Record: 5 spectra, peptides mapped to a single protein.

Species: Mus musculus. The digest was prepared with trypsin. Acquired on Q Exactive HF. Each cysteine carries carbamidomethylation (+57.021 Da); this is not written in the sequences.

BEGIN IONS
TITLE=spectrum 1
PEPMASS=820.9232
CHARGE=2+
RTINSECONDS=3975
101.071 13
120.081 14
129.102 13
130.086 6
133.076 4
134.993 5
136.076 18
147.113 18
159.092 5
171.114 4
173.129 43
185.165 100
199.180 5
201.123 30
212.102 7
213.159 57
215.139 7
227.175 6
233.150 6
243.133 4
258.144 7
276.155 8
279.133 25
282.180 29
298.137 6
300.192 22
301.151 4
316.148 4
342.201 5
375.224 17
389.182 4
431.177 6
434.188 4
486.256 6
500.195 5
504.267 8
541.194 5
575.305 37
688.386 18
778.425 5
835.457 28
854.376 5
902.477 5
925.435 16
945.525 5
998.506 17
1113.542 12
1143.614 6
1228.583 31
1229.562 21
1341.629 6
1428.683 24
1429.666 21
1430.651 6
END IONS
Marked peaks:
147.113 → y(1)
276.155 → y(2)
375.224 → y(3)
504.267 → y(4)
575.305 → y(5)
688.386 → y(6)
835.457 → y(7)
998.506 → y(8)
1113.542 → y(9)
1228.583 → y(10)
1428.683 → y(12)
213.159 → b(2)
300.192 → b(3)
129.102 → y(1)-H2O
130.086 → y(1)-NH3
258.144 → y(2)-H2O
486.256 → y(4)-H2O
282.180 → b(3)-H2O
185.165 → a(2)
173.129 → int. LS-CO
201.123 → int. LS
298.137 → int. SLD-H2O
316.148 → int. SLD
431.177 → int. SLDD
541.194 → int. DDYF
120.081 → immonium F
136.076 → immonium Y
Shortlist:
1. VLSLDDYFIAEVEK | confident

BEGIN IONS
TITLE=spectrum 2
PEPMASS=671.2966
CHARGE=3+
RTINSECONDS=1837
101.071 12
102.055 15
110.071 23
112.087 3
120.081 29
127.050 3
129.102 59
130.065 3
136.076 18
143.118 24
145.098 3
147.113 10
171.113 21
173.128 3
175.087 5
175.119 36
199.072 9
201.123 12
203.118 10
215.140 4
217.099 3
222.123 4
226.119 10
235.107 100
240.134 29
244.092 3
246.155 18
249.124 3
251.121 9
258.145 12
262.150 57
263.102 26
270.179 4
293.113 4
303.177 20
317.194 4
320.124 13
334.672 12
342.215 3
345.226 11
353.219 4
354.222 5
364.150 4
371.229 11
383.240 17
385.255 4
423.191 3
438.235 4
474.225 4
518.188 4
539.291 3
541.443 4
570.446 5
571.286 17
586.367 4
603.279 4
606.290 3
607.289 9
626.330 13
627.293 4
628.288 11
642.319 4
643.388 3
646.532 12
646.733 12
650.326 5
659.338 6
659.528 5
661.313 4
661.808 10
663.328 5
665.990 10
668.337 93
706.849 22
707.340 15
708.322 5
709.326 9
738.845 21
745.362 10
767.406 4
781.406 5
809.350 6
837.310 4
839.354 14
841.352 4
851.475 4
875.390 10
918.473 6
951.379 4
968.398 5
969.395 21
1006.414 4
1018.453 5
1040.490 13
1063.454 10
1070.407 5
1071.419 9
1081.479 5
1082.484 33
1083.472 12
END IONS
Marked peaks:
175.119 → y(1)
262.150 → y(2)
474.225 → y(4)
571.286 → y(5)
668.337 → y(6)
334.672 → y(6)²⁺
781.406 → y(7)
918.473 → y(8)
738.845 → y(13)²⁺
875.390 → y(16)²⁺
263.102 → b(2)
320.124 → b(3)
650.326 → y(6)-H2O
706.849 → y(13)-CH4SO²⁺
518.188 → b(5)-H2O
809.350 → b(15)-H2O²⁺
235.107 → a(2)
101.071 → immonium Q
102.055 → immonium E
110.071 → immonium H
112.087 → immonium R-NH3
120.081 → immonium F
Shortlist:
1. DFGSEPQM(ox)ADHLPPPDSR | confident

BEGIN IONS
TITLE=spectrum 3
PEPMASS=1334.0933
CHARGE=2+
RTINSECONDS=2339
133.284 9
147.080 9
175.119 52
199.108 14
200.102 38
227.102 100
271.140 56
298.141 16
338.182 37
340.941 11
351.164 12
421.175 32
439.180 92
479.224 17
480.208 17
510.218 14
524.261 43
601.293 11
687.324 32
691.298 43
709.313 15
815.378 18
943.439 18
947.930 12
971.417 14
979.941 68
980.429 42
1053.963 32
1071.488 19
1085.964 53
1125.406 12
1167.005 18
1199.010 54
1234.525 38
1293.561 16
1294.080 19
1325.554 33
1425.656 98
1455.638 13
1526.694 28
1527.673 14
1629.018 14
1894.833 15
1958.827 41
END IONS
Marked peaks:
175.119 → y(1)
338.182 → y(2)
524.261 → y(3)
687.324 → y(4)
815.378 → y(5)
943.439 → y(6)
1071.488 → y(7)
1425.656 → y(10)
1526.694 → y(11)
979.941 → y(15)²⁺
1085.964 → y(17)²⁺
1199.010 → y(19)²⁺
1234.525 → y(20)²⁺
200.102 → b(2)
271.140 → b(3)
709.313 → b(7)
971.417 → y(15)-NH3²⁺
351.164 → b(4)-NH3
479.224 → b(5)-H2O
480.208 → b(5)-NH3
691.298 → b(7)-H2O
1325.554 → prec-NH3²⁺
199.108 → int. TP
227.102 → int. PE
298.141 → int. APE
439.180 → int. PEPD
Shortlist:
1. QAAPEPDPSTM(ox)TPQEQQQYWYR | confident

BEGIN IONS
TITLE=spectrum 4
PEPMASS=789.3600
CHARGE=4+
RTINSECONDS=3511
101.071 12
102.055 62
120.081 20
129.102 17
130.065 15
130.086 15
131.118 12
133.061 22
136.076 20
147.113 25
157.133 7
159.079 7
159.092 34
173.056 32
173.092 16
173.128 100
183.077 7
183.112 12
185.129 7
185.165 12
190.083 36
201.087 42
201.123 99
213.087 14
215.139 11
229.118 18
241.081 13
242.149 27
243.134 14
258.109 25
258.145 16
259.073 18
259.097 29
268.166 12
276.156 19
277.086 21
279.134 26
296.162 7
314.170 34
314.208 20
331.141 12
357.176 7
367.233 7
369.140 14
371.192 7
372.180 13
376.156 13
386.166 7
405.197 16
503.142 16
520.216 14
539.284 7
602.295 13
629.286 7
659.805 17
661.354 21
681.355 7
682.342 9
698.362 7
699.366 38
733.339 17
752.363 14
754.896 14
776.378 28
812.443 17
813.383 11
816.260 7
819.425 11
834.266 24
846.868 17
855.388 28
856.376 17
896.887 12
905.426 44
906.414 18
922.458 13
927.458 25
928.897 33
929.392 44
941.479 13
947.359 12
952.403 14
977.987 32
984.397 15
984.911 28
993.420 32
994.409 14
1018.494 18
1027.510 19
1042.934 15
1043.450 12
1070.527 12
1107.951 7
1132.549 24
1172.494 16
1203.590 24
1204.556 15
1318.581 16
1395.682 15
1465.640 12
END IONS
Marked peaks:
147.113 → y(1)
276.156 → y(2)
405.197 → y(3)
661.354 → y(5)
776.378 → y(6)
905.426 → y(7)
1018.494 → y(8)
1132.549 → y(9)
1203.590 → y(10)
602.295 → y(10)²⁺
659.805 → y(11)²⁺
733.339 → y(12)²⁺
855.388 → y(14)²⁺
928.897 → y(15)²⁺
993.420 → y(16)²⁺
1042.934 → y(17)²⁺
201.123 → b(2)
314.208 → b(3)
699.366 → b(7)
812.443 → b(8)
941.479 → b(9)
1070.527 → b(10)
129.102 → y(1)-H2O
130.086 → y(1)-NH3
258.145 → y(2)-H2O
846.868 → y(14)-NH3²⁺
984.397 → y(16)-H2O²⁺
984.911 → y(16)-NH3²⁺
183.112 → b(2)-H2O
539.284 → b(5)-H2O
681.355 → b(7)-H2O
682.342 → b(7)-NH3
173.128 → a(2)
157.133 → int. AI-CO
185.129 → int. AI
215.139 → int. IE-CO
229.118 → int. EV
242.149 → int. LQ
243.134 → int. IE
258.109 → int. DAA
259.073 → int. EM(ox)-H2O
277.086 → int. EM(ox)
296.162 → int. AIE-H2O
314.170 → int. AIE
357.176 → int. LQD
371.192 → int. DAAI
376.156 → int. VEM(ox)
386.166 → int. QDAA
101.071 → immonium Q
102.055 → immonium E
120.081 → immonium F
929.392 → y(15)²⁺ iso1
Shortlist:
1. SLLQDAAIEEVEM(ox)EDFDANIEDQKEEK | confident

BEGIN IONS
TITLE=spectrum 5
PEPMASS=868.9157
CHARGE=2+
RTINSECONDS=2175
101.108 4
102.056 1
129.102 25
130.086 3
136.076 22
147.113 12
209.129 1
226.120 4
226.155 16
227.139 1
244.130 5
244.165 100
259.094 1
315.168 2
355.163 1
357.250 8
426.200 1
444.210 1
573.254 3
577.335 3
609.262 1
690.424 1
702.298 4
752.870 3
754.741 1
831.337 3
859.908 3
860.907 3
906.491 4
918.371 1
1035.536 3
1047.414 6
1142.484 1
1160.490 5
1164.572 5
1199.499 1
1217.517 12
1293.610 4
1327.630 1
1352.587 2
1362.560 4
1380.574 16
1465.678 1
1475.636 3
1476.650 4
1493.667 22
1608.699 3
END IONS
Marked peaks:
147.113 → y(1)
244.165 → y(2)
357.250 → y(3)
577.335 → y(5)
690.424 → y(6)
906.491 → y(8)
1035.536 → y(9)
1164.572 → y(10)
1293.610 → y(11)
244.130 → b(2)
315.168 → b(3)
444.210 → b(4)
573.254 → b(5)
702.298 → b(6)
831.337 → b(7)
918.371 → b(8)
1047.414 → b(9)
1160.490 → b(10)
1217.517 → b(11)
609.262 → b(11)²⁺
1380.574 → b(12)
1493.667 → b(13)
129.102 → y(1)-H2O
130.086 → y(1)-NH3
226.155 → y(2)-H2O
227.139 → y(2)-NH3
226.120 → b(2)-H2O
426.200 → b(4)-H2O
1142.484 → b(10)-H2O
1199.499 → b(11)-H2O
1362.560 → b(12)-H2O
1475.636 → b(13)-H2O
1476.650 → b(13)-NH3
101.108 → a(1)
1352.587 → a(12)
1465.678 → a(13)
859.908 → prec-H2O²⁺
259.094 → int. EE
102.056 → immonium E
136.076 → immonium Y
Shortlist:
1. KDAEEEESELGYIPK | confident

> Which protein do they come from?
YLP motif-containing protein 1 (Ylpm1, Q9R0I7).

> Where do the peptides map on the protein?
QAAPEPDPSTMTPQEQQQYWYR (229-250), DFGSEPQMADHLPPPDSR (720-737), VLSLDDYFIAEVEK (1108-1121), SLLQDAAIEEVEMEDFDANIEDQKEEK (1241-1267), KDAEEEESELGYIPK (1268-1282).

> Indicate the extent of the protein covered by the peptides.
Residue count: 96 covered of 1386 total (7%).